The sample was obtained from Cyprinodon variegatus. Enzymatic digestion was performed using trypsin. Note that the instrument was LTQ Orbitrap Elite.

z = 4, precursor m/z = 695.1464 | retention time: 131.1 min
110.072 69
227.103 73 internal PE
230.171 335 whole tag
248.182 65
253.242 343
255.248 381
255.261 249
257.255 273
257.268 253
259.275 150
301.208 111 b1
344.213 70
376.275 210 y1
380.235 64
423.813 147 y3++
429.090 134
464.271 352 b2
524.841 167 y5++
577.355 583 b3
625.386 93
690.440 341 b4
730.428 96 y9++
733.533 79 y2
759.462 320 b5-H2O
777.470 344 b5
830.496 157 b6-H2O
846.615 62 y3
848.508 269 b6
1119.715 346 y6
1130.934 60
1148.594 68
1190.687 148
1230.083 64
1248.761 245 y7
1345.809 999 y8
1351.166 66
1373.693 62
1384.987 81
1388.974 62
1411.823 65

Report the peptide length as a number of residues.
The peptide has 20 residues.

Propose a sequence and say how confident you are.
(tmt)-AYLLSALGGNENPEASDIK(tmt)K(tmt) 99%

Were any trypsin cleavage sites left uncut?
1 altogether: after K19.

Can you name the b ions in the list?
b1, b2, b3, b4, b5 and b6.

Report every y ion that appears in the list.
y1, y2, y3, y5, y6, y7, y8 and y9.

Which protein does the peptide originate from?
Large ribosomal subunit protein P2 (A0A3Q2FYG6), residues 6 to 25.